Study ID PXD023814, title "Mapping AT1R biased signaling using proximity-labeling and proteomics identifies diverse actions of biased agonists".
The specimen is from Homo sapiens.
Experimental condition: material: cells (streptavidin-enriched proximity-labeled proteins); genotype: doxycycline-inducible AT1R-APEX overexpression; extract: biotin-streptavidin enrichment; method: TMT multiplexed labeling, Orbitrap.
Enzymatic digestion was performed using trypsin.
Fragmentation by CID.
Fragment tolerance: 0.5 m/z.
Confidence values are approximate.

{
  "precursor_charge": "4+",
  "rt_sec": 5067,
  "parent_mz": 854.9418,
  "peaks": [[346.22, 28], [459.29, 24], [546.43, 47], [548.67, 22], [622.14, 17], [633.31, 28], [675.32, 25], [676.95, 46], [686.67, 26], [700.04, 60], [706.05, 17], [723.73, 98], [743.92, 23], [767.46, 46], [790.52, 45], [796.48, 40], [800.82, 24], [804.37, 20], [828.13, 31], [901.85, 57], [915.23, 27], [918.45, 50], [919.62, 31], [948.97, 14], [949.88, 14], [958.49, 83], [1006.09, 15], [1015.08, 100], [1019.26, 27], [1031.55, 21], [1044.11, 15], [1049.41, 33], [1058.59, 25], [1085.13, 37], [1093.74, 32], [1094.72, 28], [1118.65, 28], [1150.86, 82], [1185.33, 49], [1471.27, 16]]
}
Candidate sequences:
#1 LK[+229.1629]GFGYAEFEDLDSLLSALSLNEESLGNR: very high
Modified residues: a TMT 6/10/11-plex tag on K2
Chemical formula: C149[13C]4H239N36[15N]O51
Monoisotopic mass: 3415.7350 Da
Error: +0.9 ppm
Matched intensity: 34%
Bond coverage: 15 of 28
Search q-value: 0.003
Neutral mass: 3415.738 Da
Order not shown by the fragments: L1-E8, D13-S14, L15-A18, G27-R29
Fragment ions:
ion	m/z
y3	346.22
y4	459.29
y5	546.43
y6	675.32
y7	804.37
y8	918.45
y9	1031.55
y10	1118.65
b8^2	548.67
b9^2	622.14
b10^2	686.67
b11^2	743.92
b12^2	800.82
b14^2	901.85
b18^2	1093.74
b15-18^2	948.97
y8 iso1	919.62